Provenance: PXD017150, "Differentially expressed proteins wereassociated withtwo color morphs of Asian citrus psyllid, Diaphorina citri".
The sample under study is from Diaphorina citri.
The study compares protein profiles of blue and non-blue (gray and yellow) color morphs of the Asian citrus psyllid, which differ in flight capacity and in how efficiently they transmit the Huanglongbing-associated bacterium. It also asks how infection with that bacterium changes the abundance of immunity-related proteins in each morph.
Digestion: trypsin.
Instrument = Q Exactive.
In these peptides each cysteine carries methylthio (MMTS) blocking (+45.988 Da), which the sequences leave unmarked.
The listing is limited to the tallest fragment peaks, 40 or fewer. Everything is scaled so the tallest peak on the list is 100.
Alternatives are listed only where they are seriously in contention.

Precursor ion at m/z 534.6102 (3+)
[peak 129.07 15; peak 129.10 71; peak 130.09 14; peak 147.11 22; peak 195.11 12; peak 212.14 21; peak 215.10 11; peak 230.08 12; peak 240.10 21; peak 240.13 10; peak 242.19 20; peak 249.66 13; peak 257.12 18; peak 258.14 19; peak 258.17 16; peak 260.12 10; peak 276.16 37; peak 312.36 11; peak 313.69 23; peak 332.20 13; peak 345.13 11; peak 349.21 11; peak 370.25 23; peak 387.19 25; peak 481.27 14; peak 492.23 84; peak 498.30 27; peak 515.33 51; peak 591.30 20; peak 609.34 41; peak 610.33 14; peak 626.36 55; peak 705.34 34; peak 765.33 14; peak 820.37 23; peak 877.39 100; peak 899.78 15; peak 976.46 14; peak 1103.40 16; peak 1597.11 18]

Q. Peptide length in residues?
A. The peptide has 14 residues.

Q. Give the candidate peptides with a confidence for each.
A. KLQQQVGDNVSEEK - very strong, 99%

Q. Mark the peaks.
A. 129.10 [y(1)-H2O] | 130.09 [y(1)-NH3] | 147.11 [y(1)] | 230.08 [internal DN] | 242.19 [b(2)] | 249.66 [b(4)^2+] | 257.12 [internal QQ] | 258.14 [y(2)-H2O] | 276.16 [y(2)] | 313.69 [b(5)^2+] | 370.25 [b(3)] | 387.19 [y(3)-H2O] | 481.27 [b(4)-NH3] | 492.23 [y(4)] | 498.30 [b(4)] | 591.30 [y(5)] | 609.34 [b(5)-NH3] | 626.36 [b(5)] | 705.34 [y(6)] | 820.37 [y(7)] | 877.39 [y(8)] | 976.46 [y(9)]

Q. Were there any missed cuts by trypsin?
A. 1 in total, after K1.

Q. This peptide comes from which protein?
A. Citrate synthase (LOC103505689, A0A1S3CUV0), residues 314 to 327; number of other genes with the same peptide: 1.